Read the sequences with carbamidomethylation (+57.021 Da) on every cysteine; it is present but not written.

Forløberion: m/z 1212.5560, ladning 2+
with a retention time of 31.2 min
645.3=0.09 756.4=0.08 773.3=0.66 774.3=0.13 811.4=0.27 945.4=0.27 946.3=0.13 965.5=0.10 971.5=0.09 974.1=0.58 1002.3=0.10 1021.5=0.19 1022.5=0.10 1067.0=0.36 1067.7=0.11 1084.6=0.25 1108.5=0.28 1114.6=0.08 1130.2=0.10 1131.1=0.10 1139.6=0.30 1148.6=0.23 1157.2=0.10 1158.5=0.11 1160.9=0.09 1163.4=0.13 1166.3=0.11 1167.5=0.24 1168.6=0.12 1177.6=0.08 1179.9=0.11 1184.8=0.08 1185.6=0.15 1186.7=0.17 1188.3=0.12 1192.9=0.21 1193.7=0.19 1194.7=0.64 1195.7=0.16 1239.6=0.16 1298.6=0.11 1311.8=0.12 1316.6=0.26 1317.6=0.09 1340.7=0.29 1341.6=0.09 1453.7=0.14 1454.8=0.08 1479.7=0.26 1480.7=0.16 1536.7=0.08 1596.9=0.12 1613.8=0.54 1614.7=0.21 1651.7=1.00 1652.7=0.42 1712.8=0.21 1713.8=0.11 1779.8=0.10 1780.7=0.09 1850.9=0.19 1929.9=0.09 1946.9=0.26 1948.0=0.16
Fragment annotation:
645.3: y6
756.4: y8-NH3
773.3: y8
774.3: y8 isotope
811.4: b7
945.4: y10
946.3: y10 isotope
971.5: b8
974.1: y18 2+
1067.0: y20 2+
1084.6: b9
1108.5: y11
1139.6: b21 2+
1167.5: b10-H2O
1185.6: b10
1239.6: y12
1298.6: b11-H2O
1316.6: b11
1317.6: b11 isotope
1340.7: y13
1341.6: y13 isotope
1453.7: y14
1454.8: y14 isotope
1479.7: b12
1480.7: b12 isotope
1536.7: b13
1613.8: y15
1614.7: y15 isotope
1651.7: b14
1652.7: b14 isotope
1712.8: y16
1713.8: y16 isotope
1779.8: b16
1780.7: b16 isotope
1850.9: b17
1946.9: y18 or b18-H2O
Potential peptides: {"YKGEPHVCITMYGDGAANQGQK": "99%"}
Mods: only the fixed ones | Molecular formula: C103H158N30O34S2 | Calculated monoisotopic mass: 2423.0998 Da | Matched intensity: 69% | Bond coverage: 14 of 21 | Protein: Pyruvate dehydrogenase E1 component subunit alpha (CHLRE_07g337650v5, A0A2K3DKC3) | Residues: 185-206 | Protein's organism: Chlamydomonas reinhardtii | Precursor neutral mass: 2423.097 Da

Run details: Organism(s): Chlamydomonas reinhardtii. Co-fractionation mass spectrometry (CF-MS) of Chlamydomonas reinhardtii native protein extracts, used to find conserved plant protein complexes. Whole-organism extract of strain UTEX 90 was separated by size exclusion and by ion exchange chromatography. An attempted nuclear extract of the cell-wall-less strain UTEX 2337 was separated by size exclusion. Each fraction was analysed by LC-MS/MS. Experimental condition: run type: fraction series; material: whole cells; fraction: 50. Enzymatic digestion was performed using trypsin. The technique used to fragment the peptides was CID. Expect fragment mass errors of up to 0.5 m/z.